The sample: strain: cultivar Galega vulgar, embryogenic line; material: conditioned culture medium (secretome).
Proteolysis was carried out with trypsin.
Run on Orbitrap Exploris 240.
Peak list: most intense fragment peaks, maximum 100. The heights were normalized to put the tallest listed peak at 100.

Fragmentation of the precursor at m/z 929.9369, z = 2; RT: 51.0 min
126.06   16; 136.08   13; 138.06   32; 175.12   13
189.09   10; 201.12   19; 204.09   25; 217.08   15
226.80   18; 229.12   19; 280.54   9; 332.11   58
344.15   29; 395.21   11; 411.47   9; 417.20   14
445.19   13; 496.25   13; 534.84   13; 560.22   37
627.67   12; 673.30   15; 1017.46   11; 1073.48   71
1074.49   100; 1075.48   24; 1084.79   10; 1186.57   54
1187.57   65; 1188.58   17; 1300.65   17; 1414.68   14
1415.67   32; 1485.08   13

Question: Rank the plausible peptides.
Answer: SEDIDIIGQNFMTGYR (0.99)

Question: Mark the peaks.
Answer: 136.08 [imm. Y], 175.12 [y1], 189.09 [a2], 201.12 [internal-DI-CO], 217.08 [b2], 229.12 [internal-DI], 332.11 [b3], 344.15 [internal-DID], 395.21 [y3], 417.20 [a4], 445.19 [b4], 496.25 [y4], 560.22 [b5], 673.30 [b6], 1073.48 [y9], 1186.57 [y10], 1187.57 [y10 isotope], 1414.68 [y12]

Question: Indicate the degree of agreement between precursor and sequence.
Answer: Referenced to the computed m/z of 929.9356, the error is +1.4 ppm.

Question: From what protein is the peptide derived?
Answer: Aspartyl protease family 1-like (OLEA9_A018714, A0A8S0UXH0), residues 411 to 426.

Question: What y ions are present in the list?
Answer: y1, y3, y4, y9, y10 and y12.

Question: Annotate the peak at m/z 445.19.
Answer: m/z 445.19 is assigned as b4, that is, the first 4 residues (SEDI), charge 1+.